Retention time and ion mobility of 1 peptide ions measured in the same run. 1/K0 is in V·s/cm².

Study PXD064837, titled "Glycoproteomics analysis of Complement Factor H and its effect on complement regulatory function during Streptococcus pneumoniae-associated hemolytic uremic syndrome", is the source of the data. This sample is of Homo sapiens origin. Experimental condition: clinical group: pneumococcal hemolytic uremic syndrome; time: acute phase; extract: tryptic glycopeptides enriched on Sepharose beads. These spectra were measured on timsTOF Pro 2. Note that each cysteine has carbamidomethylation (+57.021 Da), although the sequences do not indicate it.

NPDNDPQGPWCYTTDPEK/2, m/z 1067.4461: 11.3 min, 1/K0 1.145